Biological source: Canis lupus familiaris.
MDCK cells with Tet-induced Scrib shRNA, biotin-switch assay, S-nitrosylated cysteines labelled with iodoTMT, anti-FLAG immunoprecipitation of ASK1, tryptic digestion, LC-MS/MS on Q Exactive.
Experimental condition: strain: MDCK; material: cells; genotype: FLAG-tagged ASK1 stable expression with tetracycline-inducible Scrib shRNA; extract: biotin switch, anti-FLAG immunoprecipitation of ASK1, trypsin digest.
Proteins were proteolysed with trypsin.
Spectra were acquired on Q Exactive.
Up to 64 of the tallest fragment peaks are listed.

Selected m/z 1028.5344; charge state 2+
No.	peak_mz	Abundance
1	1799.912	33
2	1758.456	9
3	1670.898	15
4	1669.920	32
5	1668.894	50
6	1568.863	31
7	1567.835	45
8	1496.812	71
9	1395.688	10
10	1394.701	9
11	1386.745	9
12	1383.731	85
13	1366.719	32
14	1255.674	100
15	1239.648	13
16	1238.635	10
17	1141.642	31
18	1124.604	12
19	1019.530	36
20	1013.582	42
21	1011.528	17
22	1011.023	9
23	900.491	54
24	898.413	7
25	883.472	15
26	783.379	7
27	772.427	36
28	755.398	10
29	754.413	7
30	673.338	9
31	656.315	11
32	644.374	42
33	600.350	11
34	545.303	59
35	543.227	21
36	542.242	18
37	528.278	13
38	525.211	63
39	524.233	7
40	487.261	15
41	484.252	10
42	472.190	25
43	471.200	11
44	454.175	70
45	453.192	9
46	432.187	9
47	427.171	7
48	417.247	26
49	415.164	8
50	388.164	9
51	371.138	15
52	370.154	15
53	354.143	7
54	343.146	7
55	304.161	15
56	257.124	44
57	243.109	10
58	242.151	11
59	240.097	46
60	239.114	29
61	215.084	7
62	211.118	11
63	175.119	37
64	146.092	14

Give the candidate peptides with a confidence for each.
QQMTALQNQLQQVQLER, very strong, 99%

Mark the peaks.
* 175.119 = y1
* 304.161 = y2
* 417.247 = y3
* 545.303 = y4
* 644.374 = y5
* 772.427 = y6
* 900.491 = y7
* 1013.582 = y8
* 1141.642 = y9
* 1255.674 = y10
* 1383.731 = y11
* 1496.812 = y12
* 1567.835 = y13
* 1668.894 = y14
* 1799.912 = y15
* 257.124 = b2
* 388.164 = b3
* 673.338 = b6
* 528.278 = y4-NH3
* 754.413 = y6-H2O
* 755.398 = y6-NH3
* 883.472 = y7-NH3
* 1124.604 = y9-NH3
* 1238.635 = y10-NH3
* 1366.719 = y11-NH3
* 239.114 = b2-H2O
* 240.097 = b2-NH3
* 370.154 = b3-H2O
* 371.138 = b3-NH3
* 471.200 = b4-H2O
* 472.190 = b4-NH3
* 542.242 = b5-H2O
* 543.227 = b5-NH3
* 656.315 = b6-NH3
* 783.379 = b7-H2O
* 898.413 = b8-NH3
* 1394.701 = b12-H2O
* 1395.688 = b12-NH3
* 1019.530 = p-H2O²⁺
* 242.151 = internal-LQ
* 243.109 = internal-QN
* 484.252 = internal-LQNQ
* 1239.648 = y10-NH3+i

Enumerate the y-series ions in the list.
y1, y2, y3, y4, y5, y6, y7, y8, y9, y10, y11, y12, y13, y14 and y15.

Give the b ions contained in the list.
b2, b3 and b6.